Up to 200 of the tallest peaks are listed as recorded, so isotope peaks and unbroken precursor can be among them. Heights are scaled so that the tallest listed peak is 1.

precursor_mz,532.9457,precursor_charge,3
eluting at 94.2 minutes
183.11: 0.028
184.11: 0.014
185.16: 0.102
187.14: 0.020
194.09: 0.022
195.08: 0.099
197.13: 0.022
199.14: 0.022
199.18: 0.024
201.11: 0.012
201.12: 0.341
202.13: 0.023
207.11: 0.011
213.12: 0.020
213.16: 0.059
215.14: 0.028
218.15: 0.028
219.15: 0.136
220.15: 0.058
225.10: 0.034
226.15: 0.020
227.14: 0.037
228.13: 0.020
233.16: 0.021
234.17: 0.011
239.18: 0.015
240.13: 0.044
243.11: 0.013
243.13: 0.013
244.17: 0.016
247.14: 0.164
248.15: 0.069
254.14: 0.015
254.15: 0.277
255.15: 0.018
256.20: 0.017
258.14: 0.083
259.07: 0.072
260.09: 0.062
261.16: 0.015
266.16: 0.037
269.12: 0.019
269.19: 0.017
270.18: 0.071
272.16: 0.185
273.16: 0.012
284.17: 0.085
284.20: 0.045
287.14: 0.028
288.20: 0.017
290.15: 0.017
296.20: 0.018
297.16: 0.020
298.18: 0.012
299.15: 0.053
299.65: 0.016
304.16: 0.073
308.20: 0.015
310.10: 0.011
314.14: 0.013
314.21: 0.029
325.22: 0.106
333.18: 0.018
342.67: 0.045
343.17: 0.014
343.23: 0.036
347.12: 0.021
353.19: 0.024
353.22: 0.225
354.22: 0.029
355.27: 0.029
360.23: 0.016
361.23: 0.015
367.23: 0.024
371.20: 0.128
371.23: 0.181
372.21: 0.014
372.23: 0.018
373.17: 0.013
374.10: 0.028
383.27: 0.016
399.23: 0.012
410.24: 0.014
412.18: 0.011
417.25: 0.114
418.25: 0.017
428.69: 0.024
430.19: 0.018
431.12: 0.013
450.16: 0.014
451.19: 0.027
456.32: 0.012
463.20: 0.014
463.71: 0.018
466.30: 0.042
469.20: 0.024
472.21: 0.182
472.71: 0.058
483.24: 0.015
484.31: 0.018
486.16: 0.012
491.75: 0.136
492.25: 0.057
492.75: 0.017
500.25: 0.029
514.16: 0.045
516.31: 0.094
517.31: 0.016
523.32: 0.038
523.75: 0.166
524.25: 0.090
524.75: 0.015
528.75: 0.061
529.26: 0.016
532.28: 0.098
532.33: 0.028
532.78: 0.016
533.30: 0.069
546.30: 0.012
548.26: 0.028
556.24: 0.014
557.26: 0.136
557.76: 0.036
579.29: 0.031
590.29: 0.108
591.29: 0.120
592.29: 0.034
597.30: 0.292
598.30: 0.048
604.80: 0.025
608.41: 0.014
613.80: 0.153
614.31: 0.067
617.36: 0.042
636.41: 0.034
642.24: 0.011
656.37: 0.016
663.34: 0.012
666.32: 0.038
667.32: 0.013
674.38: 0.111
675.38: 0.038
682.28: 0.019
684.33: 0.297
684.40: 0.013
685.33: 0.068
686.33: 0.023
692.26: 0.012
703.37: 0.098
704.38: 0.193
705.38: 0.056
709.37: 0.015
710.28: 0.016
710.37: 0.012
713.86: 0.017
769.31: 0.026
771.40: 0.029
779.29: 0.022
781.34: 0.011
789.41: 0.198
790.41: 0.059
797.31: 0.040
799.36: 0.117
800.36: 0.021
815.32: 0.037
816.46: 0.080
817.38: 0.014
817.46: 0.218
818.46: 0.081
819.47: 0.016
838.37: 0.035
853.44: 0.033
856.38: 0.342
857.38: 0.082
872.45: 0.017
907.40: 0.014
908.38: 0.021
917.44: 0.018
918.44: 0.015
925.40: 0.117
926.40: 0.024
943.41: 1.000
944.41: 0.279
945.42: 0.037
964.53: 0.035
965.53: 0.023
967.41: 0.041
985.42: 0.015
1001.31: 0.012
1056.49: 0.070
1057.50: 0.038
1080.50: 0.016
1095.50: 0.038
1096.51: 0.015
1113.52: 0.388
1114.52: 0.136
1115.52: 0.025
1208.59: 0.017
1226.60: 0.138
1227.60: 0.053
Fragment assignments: 183.11 [internal-TV-H2O]; 185.16 [internal-VI-CO]; 187.14 [internal-IT-CO]; 197.13 [internal-IT-H2O]; 201.12 [internal-TV]; 202.13 [internal-TV 13C]; 213.16 [internal-VI]; 215.14 [internal-IT]; 225.10 [internal-SH]; 240.13 [internal-GIS-H2O]; 244.17 [a3+]; 254.15 [b3-H2O+]; 255.15 [b3-H2O+ 13C]; 258.14 [internal-GIS]; 260.09 [internal-SGD]; 266.16 [y2-H2O+]; 270.18 [internal-VIG]; 272.16 [b3+]; 273.16 [b3+ 13C]; 284.17 [y2+]; 284.20 [internal-IGI]; 290.15 [y5-H2O++]; 296.20 [internal-ITV-H2O]; 299.15 [y5++]; 299.65 [y5++ 13C]; 314.14 [internal-SPE]; 314.21 [internal-ITV]; 342.67 [y6++]; 343.17 [y6++ 13C]; 343.23 [a4+]; 347.12 [internal-SGDS]; 353.19 [y3-H2O+]; 353.22 [b4-H2O+]; 354.22 [b4-H2O+ 13C]; 371.20 [y3+]; 371.23 [b4+]; 372.21 [y3+ 13C]; 372.23 [b4+ 13C]; 373.17 [internal-ISGD]; 383.27 [internal-VIGI]; 428.69 [y8++]; 451.19 [internal-PESH]; 456.32 [a5+]; 463.20 [y9-H2O++]; 466.30 [b5-H2O+]; 472.21 [y9++]; 472.71 [y9++ 13C]; 484.31 [b5+]; 500.25 [y4+]; 523.32 [b6-H2O+]; 528.75 [y10++]; 529.26 [y10++ 13C]; 548.26 [y11-H2O++]; 557.26 [y11++]; 557.76 [y11++ 13C]; 579.29 [y5-H2O+]; 597.30 [y5+]; 598.30 [y5+ 13C]; 604.80 [y12-H2O++]; 613.80 [y12++]; 614.31 [y12++ 13C]; 636.41 [b7-H2O+]; 663.34 [y13++]; 666.32 [y6-H2O+]; 667.32 [y6-H2O+ 13C]; 684.33 [y6+]; 685.33 [y6+ 13C]; 686.33 [y6+ 13C2]; 713.86 [y14++]; 781.34 [y7-H2O+]; 799.36 [y7+]; 800.36 [y7+ 13C]; 838.37 [y8-H2O+]; 856.38 [y8+]; 857.38 [y8+ 13C]; 925.40 [y9-H2O+]; 926.40 [y9-H2O+ 13C]; 943.41 [y9+]; 944.41 [y9+ 13C]; 945.42 [y9+ 13C2]; 1056.49 [y10+]; 1057.50 [y10+ 13C]; 1095.50 [y11-H2O+]; 1096.51 [y11-H2O+ 13C]; 1113.52 [y11+]; 1114.52 [y11+ 13C]; 1115.52 [y11+ 13C2]; 1226.60 [y12+]; 1227.60 [y12+ 13C]
Leading candidate: GITVIGISGDSPESHK [99%]
Mods: none
Molecular formula: C68H113N19O25
Calculated mass: 1595.8155 Da
Error: -0.1 ppm
Share of listed intensity explained: 61%
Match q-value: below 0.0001
Taxon: Chlorobaculum tepidum
Neutral mass: 1595.815 Da
Order taken from the database: G1-I2, H15-K16
Probably mixed in: VFIISQAER/2 at m/z 531.80, with 247.14 [b2+]; 304.16 [y2+]; 360.23 [b3+]; 590.29 [y5+]; 703.37 [y6+]; 816.46 [y7+]

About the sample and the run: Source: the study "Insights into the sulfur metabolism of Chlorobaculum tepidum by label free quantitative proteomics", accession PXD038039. Organism(s): Chlorobaculum tepidum TLS. Conditions of this sample: material: whole cell lysate; time: 20 hours post incubation. The proteins were cleaved with trypsin. The experiment used HCD for fragmentation.